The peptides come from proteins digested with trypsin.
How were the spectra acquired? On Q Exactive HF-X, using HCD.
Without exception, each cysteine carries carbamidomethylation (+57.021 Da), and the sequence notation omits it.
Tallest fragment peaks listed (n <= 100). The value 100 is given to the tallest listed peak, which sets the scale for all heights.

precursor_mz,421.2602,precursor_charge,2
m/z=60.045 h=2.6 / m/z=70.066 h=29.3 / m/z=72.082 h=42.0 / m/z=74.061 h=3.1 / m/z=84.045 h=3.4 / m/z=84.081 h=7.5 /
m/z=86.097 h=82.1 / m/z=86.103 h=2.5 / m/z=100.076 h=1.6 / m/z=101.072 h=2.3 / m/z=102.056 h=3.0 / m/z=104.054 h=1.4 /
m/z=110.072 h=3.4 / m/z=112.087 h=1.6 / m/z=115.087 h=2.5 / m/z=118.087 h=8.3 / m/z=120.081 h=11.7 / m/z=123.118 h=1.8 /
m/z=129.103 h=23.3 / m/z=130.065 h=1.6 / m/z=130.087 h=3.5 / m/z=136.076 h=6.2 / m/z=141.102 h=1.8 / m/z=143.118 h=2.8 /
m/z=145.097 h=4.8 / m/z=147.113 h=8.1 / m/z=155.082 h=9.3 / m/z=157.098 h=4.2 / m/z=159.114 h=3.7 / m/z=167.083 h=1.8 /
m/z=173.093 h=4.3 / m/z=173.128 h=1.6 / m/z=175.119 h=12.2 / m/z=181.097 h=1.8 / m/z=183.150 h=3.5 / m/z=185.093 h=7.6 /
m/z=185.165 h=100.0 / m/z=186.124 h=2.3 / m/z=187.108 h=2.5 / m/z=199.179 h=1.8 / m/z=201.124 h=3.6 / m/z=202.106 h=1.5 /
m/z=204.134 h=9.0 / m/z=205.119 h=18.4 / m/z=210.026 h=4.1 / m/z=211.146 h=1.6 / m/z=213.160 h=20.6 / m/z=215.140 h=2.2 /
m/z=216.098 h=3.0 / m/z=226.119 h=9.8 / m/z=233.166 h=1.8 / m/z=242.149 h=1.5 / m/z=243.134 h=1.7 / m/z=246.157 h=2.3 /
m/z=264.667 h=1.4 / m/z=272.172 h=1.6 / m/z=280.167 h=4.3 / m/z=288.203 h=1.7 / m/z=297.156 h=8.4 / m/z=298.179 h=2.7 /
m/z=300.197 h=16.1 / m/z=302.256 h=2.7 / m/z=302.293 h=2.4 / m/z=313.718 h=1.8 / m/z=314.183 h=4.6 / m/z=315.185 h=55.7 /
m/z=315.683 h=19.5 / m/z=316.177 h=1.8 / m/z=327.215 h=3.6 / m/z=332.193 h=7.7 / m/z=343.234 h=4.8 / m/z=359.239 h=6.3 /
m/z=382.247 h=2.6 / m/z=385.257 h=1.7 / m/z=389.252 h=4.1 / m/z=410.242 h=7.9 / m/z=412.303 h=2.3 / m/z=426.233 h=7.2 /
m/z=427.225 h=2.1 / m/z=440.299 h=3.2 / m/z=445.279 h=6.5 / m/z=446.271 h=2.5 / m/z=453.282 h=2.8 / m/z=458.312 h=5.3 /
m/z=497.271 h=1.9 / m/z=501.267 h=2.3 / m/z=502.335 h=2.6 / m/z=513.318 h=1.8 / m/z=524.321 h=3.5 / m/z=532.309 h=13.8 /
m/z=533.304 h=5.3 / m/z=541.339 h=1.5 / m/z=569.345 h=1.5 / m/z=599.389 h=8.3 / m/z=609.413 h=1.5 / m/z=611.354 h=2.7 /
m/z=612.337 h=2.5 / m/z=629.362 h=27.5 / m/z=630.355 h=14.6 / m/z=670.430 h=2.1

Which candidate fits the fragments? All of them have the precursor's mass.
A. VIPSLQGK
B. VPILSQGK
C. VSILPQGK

VIPSLQGK, labeled A. Matches among the b and y ions: 8 for A, 4 for B and 5 for C.

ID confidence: 0.99
Fragment ions: imm(S) at 60.045, imm(P) at 70.066, imm(V) at 72.082, imm(Q-NH3) at 84.045, imm(K-NH3) at 84.081, imm(L/I) at 86.097, imm(Q) at 101.072, y1-H2O at 129.103, y1-NH3 at 130.087, y1 at 147.113, PS-CO internal at 157.098, PS-H2O internal at 167.083, SL-CO internal at 173.128, IP-CO internal at 183.150, PS internal at 185.093, a2 at 185.165, y2-H2O at 186.124, y2-NH3 at 187.108, SL internal at 201.124, y2 at 204.134, IP internal at 211.146, b2 at 213.160, LQ internal at 242.149, IPS-H2O internal at 280.167, IPS internal at 298.179, y3-H2O at 314.183, y6++ at 315.185, y3 at 332.193, PSLQ internal at 426.233, y4 at 445.279, y5 at 532.309, y6-H2O at 611.354, y6-NH3 at 612.337, y6 at 629.362